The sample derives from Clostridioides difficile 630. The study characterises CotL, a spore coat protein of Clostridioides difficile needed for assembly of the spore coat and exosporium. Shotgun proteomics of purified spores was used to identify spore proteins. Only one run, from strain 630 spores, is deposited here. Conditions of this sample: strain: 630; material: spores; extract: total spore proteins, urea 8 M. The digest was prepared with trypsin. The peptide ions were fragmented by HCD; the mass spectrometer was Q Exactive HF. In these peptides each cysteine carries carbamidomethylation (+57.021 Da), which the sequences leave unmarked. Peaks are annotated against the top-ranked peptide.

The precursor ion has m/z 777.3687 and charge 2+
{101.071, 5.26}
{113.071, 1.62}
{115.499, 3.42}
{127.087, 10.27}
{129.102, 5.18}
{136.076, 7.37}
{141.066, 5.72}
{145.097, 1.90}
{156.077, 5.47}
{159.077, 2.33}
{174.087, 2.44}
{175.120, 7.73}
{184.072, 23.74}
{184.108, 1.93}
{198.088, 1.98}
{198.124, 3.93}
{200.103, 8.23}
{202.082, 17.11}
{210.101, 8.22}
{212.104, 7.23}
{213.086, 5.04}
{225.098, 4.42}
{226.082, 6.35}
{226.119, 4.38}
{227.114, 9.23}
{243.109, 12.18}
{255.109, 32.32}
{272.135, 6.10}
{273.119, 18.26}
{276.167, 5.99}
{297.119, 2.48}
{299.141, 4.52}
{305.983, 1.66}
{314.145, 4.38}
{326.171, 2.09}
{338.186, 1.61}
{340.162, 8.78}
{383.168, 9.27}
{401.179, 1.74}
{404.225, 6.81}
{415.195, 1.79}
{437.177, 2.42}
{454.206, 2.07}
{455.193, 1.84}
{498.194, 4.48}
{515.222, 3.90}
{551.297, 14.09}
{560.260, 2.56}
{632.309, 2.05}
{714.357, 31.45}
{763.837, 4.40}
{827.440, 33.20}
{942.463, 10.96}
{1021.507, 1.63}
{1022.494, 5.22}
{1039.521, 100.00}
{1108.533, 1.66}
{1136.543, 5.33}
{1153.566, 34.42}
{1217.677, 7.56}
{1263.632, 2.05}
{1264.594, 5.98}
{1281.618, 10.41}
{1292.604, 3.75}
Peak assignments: y1 175.12, y2 276.17, y3 404.23, y4 551.30, y5 714.36, y6 827.44, y7 942.46, y8 1039.52, y9 1153.57, y10 1281.62, b2 202.08, b3 273.12, b4 401.18, b5 515.22, y8-H2O 1021.51, y8-NH3 1022.49, y9-NH3 1136.54, y10-NH3 1264.59, y10-H2O^2 632.31, b2-H2O 184.07, b3-H2O 255.11, b4-H2O 383.17, b5-NH3 498.19, a2 174.09, internal-NP-CO 184.11, internal-AQ 200.10, internal-NP 212.10, internal-PD 213.09, internal-QN 243.11, internal-AQN 314.15, internal-PDI 326.17, internal-QNP 340.16, internal-TAQN 415.20, imm Q 101.07, imm Y 136.08
Interpretation: [+43.0058]-GTAQNPDIYFQTR (70%); else anything else (30%)
Precursor neutral mass: 1552.723 Da